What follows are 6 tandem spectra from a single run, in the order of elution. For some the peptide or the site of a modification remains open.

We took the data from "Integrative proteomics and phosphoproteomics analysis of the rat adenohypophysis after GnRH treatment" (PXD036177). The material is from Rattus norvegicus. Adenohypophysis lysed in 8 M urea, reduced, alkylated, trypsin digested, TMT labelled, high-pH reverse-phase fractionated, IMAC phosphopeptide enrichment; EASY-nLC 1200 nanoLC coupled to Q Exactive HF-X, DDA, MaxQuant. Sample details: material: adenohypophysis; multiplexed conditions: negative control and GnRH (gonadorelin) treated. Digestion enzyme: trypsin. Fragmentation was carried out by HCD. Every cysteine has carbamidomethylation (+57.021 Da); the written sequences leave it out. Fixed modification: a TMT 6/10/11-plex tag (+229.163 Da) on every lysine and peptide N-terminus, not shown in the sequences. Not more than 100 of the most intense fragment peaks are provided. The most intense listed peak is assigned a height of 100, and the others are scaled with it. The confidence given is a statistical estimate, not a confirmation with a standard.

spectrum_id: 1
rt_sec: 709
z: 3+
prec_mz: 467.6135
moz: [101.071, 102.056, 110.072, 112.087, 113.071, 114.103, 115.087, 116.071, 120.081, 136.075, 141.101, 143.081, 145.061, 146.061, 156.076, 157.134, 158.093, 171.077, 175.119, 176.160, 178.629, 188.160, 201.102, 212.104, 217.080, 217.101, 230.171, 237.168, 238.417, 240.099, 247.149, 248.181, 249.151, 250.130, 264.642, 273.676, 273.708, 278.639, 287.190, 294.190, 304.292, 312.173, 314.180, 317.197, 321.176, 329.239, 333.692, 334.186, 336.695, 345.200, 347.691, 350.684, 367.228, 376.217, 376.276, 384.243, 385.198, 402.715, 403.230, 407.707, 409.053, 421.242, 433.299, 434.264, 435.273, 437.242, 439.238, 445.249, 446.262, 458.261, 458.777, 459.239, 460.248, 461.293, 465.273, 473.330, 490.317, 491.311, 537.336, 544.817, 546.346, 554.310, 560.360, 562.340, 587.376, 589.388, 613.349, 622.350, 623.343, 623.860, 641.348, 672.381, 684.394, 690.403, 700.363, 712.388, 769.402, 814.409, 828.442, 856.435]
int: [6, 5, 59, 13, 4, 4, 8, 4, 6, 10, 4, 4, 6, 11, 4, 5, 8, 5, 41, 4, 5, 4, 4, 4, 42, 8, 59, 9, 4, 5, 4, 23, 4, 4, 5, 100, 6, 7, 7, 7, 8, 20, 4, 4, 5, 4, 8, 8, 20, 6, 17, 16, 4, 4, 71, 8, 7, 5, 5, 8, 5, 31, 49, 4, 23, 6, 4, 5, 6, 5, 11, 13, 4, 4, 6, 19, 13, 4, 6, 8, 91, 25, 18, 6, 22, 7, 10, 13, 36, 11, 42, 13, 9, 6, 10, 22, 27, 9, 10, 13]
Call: unassigned

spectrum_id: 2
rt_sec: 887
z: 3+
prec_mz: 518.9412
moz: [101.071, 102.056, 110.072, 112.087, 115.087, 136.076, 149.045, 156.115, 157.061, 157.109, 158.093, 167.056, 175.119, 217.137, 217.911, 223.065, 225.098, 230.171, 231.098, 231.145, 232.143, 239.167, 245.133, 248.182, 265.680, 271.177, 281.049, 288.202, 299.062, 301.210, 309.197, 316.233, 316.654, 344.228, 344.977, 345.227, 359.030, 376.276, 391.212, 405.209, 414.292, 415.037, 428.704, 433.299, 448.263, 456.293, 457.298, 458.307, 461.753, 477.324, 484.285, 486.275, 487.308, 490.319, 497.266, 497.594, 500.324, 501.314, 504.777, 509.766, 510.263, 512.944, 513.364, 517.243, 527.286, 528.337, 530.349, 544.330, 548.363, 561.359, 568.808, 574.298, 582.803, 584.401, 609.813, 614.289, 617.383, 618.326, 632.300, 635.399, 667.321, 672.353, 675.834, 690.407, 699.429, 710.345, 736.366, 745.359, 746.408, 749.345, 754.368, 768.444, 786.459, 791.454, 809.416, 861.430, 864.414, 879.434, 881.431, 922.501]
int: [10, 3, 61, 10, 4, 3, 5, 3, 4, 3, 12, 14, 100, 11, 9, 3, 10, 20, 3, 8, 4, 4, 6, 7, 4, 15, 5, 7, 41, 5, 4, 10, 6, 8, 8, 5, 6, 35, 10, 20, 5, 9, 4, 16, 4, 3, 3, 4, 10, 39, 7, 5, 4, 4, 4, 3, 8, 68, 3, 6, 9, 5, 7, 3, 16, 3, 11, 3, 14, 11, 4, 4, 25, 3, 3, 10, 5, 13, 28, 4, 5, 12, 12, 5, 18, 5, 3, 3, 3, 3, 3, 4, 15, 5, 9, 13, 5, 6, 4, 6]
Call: none found

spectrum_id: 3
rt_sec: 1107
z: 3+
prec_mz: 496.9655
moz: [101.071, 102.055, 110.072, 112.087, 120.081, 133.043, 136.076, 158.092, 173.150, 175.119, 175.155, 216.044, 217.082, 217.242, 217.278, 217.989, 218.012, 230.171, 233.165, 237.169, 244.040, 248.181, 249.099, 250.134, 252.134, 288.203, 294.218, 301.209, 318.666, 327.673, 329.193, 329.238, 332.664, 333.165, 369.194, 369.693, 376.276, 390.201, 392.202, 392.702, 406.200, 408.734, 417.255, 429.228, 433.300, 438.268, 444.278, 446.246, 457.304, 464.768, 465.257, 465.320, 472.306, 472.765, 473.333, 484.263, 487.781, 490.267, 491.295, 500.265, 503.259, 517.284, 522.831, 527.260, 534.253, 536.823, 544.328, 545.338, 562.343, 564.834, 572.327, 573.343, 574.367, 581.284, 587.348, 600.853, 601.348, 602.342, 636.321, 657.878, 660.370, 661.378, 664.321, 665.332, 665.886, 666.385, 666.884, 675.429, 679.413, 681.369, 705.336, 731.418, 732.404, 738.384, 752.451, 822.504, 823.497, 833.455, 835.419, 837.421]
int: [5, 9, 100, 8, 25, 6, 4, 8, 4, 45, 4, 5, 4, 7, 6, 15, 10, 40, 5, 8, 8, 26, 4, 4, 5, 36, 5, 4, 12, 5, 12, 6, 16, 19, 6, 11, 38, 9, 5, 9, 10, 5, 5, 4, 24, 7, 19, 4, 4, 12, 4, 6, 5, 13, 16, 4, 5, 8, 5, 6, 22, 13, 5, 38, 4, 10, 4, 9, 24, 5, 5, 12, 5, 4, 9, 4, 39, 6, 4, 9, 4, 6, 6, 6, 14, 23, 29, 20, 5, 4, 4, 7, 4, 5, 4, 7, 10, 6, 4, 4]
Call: KVQEEELR, 45%
Ions assigned:
  175.119 y_1
  230.171 cleaved tag
  601.348 b_6^2
  288.203 y_2
  536.823 b_5^2
  657.878 b_7^2
  102.055 imm E
  158.092 y_1-NH3
  112.087 imm R-NH3
  101.071 imm Q
  491.295 parent-NH3^3
  472.306 b_4^2
  294.218 b_1^2

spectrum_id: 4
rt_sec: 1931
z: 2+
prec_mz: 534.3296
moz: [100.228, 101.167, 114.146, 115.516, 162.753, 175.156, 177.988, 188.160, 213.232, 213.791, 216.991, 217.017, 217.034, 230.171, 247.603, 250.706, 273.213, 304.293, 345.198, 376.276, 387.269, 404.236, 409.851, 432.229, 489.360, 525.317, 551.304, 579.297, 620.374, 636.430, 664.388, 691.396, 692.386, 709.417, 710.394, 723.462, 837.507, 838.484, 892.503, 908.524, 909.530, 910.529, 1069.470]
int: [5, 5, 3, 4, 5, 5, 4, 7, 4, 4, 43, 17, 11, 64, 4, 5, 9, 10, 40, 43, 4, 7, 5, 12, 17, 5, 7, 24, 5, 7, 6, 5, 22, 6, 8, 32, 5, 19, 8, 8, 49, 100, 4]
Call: unassigned

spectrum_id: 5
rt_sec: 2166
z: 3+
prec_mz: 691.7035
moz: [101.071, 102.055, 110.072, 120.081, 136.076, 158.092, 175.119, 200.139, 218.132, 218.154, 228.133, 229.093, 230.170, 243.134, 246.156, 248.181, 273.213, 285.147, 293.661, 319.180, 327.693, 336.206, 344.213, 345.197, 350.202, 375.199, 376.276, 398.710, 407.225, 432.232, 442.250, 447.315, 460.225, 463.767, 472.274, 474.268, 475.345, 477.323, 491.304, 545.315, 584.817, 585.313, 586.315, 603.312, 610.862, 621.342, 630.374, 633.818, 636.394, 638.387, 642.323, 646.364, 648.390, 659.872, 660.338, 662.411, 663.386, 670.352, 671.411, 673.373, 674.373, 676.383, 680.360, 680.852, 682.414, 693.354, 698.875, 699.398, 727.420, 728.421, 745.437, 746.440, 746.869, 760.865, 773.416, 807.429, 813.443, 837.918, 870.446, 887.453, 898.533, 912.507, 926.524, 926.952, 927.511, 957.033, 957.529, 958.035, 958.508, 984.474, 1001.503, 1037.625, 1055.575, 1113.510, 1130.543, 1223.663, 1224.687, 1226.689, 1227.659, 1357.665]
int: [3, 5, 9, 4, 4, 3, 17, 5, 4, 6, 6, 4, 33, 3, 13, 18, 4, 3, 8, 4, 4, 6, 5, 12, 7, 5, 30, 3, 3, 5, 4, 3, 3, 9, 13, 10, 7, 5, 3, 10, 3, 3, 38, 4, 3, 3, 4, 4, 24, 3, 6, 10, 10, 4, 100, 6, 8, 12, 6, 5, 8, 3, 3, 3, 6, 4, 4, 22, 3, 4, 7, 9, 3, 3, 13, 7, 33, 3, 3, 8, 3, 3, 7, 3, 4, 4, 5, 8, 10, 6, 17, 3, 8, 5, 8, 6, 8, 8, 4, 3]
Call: not identified

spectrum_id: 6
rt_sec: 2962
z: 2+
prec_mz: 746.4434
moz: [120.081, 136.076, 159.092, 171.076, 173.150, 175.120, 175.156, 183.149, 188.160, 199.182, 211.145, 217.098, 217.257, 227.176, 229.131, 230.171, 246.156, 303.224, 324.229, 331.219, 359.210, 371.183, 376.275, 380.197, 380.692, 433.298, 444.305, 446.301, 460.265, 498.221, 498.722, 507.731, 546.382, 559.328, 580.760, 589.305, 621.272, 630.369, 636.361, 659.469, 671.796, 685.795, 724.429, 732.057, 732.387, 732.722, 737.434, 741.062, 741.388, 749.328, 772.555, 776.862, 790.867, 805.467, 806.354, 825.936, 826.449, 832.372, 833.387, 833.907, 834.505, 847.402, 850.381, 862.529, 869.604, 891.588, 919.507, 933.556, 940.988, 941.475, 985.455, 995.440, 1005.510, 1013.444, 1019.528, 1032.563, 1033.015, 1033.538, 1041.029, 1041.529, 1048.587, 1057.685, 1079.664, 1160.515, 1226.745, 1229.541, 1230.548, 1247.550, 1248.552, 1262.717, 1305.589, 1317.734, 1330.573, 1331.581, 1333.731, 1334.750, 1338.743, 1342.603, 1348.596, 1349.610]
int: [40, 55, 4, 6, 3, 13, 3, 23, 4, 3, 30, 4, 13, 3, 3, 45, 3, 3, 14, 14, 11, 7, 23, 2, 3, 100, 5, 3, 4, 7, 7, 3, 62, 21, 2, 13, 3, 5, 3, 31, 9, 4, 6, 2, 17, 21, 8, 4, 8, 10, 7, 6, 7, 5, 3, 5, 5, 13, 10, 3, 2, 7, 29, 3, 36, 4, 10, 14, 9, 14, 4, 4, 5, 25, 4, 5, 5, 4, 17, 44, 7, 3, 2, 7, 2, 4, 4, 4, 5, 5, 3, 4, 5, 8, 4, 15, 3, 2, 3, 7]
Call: TLDVFNITIAR, 70%
Ions assigned:
  230.171 cleaved tag
  120.081 imm F
  559.328 b_3
  933.556 y_8
  331.219 b_1
  175.120 y_1
  919.507 b_6
  737.434 parent-H2O^2
  1048.587 y_9
  805.467 b_5
  444.305 b_2
  246.156 y_2
  229.131 y_2-NH3
  303.224 a_1